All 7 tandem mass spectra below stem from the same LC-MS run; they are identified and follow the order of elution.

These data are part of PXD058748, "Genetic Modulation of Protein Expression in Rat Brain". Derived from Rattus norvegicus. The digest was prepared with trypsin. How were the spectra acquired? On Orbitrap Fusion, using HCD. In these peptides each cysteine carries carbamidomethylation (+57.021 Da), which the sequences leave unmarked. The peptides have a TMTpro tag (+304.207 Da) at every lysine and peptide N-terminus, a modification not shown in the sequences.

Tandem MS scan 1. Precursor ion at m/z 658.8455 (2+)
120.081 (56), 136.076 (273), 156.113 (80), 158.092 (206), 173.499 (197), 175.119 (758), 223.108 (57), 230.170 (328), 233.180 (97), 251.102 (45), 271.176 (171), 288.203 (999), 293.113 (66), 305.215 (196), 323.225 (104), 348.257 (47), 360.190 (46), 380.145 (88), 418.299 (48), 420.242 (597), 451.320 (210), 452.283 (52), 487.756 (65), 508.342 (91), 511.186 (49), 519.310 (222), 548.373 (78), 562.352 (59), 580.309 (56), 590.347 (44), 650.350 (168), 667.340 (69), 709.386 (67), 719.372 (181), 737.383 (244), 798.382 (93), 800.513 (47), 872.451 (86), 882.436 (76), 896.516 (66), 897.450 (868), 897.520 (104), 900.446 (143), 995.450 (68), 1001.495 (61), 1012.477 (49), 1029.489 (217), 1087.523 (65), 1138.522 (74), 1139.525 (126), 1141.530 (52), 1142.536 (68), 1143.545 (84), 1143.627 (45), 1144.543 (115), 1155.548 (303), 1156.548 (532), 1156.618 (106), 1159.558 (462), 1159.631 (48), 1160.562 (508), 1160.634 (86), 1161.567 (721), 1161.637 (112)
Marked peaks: y1+ (175.119) | y2+ (288.203) | y4+ (580.309) | y5+ (667.340) | y6+ (798.382) | y7+ (897.450) | b1+ (420.242) | b2+ (519.310) | b3+ (650.350) | b4+ (737.383) | b5+ (900.446) | b6+ (1029.489) | y1-NH3+ (158.092) | y2-NH3+ (271.176) | b4-H2O+ (719.372) | b5-H2O+ (882.436) | a4+ (709.386) | a5+ (872.451) | a6+ (1001.495) | int SY-CO (223.108) | int SY (251.102) | int YE (293.113) | int SYE (380.145) | int MSYE (511.186) | immonium Y (136.076) | tag ion (305.215)
Proposed sequence: DVMSYELR
ID confidence: 99%
Close rivals: n/a

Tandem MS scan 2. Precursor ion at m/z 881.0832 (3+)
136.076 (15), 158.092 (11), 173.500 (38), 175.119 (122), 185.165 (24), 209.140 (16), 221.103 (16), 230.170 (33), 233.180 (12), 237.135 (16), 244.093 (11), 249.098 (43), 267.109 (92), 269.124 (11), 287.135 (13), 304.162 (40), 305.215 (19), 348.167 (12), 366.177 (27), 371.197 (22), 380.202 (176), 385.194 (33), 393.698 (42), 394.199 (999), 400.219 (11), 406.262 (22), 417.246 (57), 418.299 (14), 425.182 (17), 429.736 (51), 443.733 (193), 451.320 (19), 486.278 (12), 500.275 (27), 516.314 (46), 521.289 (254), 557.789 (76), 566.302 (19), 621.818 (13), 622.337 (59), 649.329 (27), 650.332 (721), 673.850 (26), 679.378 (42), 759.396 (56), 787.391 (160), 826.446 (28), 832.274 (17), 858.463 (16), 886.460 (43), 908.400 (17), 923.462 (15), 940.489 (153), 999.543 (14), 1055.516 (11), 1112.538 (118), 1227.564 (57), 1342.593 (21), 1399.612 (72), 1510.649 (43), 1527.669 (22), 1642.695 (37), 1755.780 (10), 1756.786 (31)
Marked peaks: y1+ (175.119) | y2+ (304.162) | y3+ (417.246) | y4+ (516.314) | y5+ (679.378) | y6+ (826.446) | y7+ (940.489) | y8+ (1055.516) | y9+ (1112.538) | y10+ (1227.564) | y11+ (1342.593) | y12+ (1399.612) | y13+ (1527.669) | y14+ (1642.695) | y15+ (1755.780) | b1+ (406.262) | b2+ (521.289) | b3+ (650.332) | b4+ (787.391) | b4++ (394.199) | b5+ (886.460) | b5++ (443.733) | b6+ (999.543) | b6++ (500.275) | b7++ (557.789) | b8++ (621.818) | b14++ (908.400) | y1-NH3+ (158.092) | y2-NH3+ (287.135) | y3-NH3+ (400.219) | y7-NH3+ (923.462) | y13-NH3+ (1510.649) | b4-H2O++ (385.194) | a3+ (622.337) | a4+ (759.396) | a5+ (858.463) | int HV-CO (209.140) | int HV (237.135) | int DQ (244.093) | int EH-H2O (249.098) | int EH (267.109) | int EHV-H2O (348.167) | int EHV (366.177) | int NFY (425.182) | immonium Y (136.076) | tag ion (305.215)
Proposed sequence: TDEHVIDQGDDGDNFYVIER
ID confidence: 99%
Close rivals: n/a

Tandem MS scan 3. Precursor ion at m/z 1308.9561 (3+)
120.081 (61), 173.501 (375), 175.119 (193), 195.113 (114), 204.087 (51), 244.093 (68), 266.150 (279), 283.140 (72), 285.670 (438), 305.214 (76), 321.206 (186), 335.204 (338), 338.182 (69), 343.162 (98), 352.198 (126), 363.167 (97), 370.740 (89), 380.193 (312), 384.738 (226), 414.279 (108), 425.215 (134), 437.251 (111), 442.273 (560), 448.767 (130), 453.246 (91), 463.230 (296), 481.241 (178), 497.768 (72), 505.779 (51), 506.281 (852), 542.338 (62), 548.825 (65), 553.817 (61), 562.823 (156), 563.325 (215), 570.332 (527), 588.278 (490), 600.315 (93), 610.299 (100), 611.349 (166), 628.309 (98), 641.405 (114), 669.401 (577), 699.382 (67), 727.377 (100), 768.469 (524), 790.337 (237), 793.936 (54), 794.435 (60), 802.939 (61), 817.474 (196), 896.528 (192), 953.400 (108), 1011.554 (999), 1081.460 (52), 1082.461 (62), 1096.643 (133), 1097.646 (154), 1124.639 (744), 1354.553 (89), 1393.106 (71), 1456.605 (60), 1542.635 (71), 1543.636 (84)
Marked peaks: y1+ (175.119) | y2+ (338.182) | y3+ (425.215) | y4+ (588.278) | y6+ (790.337) | y7+ (953.400) | y8+ (1081.460) | y11+ (1354.553) | y13+ (1542.635) | b1+ (442.273) | b2+ (570.332) | b2++ (285.670) | b3+ (669.401) | b3++ (335.204) | b4+ (768.469) | b4++ (384.738) | b5+ (896.528) | b5++ (448.767) | b6+ (1011.554) | b6++ (506.281) | b7+ (1124.639) | b7++ (562.823) | b8++ (611.349) | b12++ (802.939) | b6-NH3++ (497.768) | b7-H2O++ (553.817) | b12-H2O++ (793.936) | a1+ (414.279) | a2+ (542.338) | a3+ (641.405) | a7+ (1096.643) | int PP (195.113) | int QD (244.093) | int PPA (266.150) | int PAN (283.140) | int VQD (343.162) | int NTF (363.167) | int PPAN (380.193) | int PPANT (481.241) | int PPANTF (628.309) | immonium F (120.081) | tag ion (305.214) | b7++ isotope (563.325) | b12-H2O++ isotope (794.435) | y8+ isotope (1082.461) | a7+ isotope (1097.646) | y13+ isotope (1543.636)
Proposed sequence: HQVVQDLPPANTFVGTGDTTSTGSEQYSDYSYR
ID confidence: 99%
Close rivals: n/a

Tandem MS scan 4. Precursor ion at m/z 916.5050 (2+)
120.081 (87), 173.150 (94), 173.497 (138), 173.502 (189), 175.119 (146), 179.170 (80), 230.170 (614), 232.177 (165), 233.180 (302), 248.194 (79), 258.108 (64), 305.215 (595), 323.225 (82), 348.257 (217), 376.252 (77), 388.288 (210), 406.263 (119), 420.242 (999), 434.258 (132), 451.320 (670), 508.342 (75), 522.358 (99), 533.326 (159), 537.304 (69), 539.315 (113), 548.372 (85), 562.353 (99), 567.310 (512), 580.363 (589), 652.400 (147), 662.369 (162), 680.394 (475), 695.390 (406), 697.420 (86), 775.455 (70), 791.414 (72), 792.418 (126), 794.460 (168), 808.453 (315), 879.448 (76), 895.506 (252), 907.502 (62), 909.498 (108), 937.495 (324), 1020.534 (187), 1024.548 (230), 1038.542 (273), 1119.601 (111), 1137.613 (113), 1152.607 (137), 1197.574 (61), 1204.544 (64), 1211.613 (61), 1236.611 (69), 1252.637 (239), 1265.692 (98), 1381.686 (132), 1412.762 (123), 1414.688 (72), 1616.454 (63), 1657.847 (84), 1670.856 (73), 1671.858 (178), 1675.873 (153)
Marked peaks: y1+ (451.320) | y2+ (580.363) | y3+ (695.390) | y4+ (794.460) | y5+ (895.506) | y6+ (1024.548) | y7+ (1152.607) | y8+ (1265.692) | y9+ (1412.762) | b1+ (420.242) | b2+ (567.310) | b3+ (680.394) | b4+ (808.453) | b5+ (937.495) | b6+ (1038.542) | b7+ (1137.613) | b8+ (1252.637) | b9+ (1381.686) | y2-H2O+ (562.353) | b6-H2O+ (1020.534) | b7-H2O+ (1119.601) | a2+ (539.315) | a3+ (652.400) | a5+ (909.498) | prec-H2O++ (907.502) | int QE (258.108) | immonium F (120.081) | tag ion (305.215)
Proposed sequence: DFLQETVDEK
ID confidence: 99%
Close rivals: n/a

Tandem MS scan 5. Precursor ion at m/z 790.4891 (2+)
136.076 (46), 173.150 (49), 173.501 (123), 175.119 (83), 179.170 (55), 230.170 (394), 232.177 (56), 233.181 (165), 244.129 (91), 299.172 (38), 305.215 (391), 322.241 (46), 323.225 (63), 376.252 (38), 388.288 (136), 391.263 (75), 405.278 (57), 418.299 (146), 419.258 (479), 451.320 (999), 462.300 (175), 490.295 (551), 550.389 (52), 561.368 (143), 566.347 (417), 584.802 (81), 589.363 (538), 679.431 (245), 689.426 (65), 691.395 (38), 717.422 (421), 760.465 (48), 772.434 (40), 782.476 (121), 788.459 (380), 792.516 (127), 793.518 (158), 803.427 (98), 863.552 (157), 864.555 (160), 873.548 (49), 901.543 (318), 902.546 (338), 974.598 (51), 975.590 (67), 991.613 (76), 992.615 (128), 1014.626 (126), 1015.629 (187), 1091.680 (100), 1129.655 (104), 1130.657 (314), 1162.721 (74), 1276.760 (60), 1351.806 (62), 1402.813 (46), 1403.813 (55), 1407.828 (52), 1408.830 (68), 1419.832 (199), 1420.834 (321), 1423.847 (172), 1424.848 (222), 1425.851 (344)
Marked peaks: y1+ (451.320) | y2+ (566.347) | y3+ (679.431) | y4+ (792.516) | y5+ (863.552) | y6+ (991.613) | b1+ (419.258) | b2+ (490.295) | b3+ (589.363) | b4+ (717.422) | b5+ (788.459) | b6+ (901.543) | b7+ (1014.626) | b8+ (1129.655) | a1+ (391.263) | a2+ (462.300) | a3+ (561.368) | a4+ (689.426) | a5+ (760.465) | a6+ (873.548) | int AVQ (299.172) | tag ion (305.215) | y5+ isotope (864.555) | b6+ isotope (902.546)
Proposed sequence: NAVQALIDK
ID confidence: 99%
Close rivals: n/a

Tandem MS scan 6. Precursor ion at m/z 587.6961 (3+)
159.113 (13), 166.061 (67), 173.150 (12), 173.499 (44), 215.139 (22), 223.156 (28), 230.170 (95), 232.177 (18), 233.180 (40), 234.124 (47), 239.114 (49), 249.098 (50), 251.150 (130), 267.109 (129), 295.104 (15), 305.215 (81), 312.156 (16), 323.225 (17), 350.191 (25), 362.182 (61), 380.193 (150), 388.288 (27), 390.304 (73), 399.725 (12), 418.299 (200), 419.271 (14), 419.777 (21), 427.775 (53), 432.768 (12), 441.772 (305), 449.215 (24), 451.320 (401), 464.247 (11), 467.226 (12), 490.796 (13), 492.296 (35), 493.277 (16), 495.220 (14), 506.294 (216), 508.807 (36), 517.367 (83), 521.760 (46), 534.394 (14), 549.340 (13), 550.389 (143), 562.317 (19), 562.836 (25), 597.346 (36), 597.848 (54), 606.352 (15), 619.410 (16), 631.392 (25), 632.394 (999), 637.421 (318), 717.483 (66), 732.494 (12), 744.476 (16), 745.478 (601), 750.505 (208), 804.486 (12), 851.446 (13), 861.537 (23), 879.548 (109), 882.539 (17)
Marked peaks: y1+ (451.320) | y2+ (550.389) | y3+ (637.421) | y4+ (750.505) | y5+ (879.548) | y6++ (508.807) | b1+ (418.299) | b2+ (517.367) | b3+ (632.394) | b4+ (745.478) | b5+ (882.539) | b5++ (441.772) | b6++ (506.294) | b7++ (562.836) | b8++ (606.352) | y3-H2O+ (619.410) | y4-H2O+ (732.494) | y5-H2O+ (861.537) | b5-H2O++ (432.768) | b8-H2O++ (597.346) | a1+ (390.304) | a4+ (717.483) | int IH-CO (223.156) | int HE-CO (239.114) | int HE-H2O (249.098) | int IH (251.150) | int HE (267.109) | int IHE-H2O (362.182) | int IHE (380.193) | int HELS (467.226) | int IHEL (493.277) | int DIHE (495.220) | tag ion (305.215)
Proposed sequence: IVDIHELSVK
ID confidence: 99%
Close rivals: n/a

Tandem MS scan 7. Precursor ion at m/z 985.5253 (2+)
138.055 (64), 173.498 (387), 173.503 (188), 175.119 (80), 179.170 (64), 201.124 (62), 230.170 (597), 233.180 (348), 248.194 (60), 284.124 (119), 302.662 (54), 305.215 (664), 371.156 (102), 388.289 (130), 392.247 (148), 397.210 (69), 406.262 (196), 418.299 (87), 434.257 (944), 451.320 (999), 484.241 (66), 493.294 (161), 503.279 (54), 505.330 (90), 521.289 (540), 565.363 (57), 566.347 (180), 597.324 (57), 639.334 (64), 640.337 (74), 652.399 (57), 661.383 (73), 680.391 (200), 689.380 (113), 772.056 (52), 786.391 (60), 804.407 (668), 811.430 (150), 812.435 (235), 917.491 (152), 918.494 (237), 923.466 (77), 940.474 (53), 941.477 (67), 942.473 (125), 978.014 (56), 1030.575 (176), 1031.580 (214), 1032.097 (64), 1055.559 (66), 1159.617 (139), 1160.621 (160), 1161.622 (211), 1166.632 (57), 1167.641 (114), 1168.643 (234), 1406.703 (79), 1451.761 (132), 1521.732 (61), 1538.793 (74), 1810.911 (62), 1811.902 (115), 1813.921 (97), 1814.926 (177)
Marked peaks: y1+ (451.320) | y2+ (566.347) | y3+ (680.391) | y4+ (811.430) | y5+ (940.474) | y7+ (1166.632) | b1+ (434.257) | b2+ (521.289) | b4+ (689.380) | b5+ (804.407) | b6+ (917.491) | b7+ (1030.575) | b8+ (1159.617) | b2-H2O+ (503.279) | b5-H2O+ (786.391) | a1+ (406.262) | a2+ (493.294) | a4+ (661.383) | int PAD (284.124) | int SPAD (371.156) | int PADL (397.210) | int PADLLE (639.334) | tag ion (305.215) | b7+ isotope (1031.580) | b8+ isotope (1160.621) | b8+ 2nd isotope (1161.622)
Proposed sequence: ESPADLLEMNDK
ID confidence: 99%
Close rivals: n/a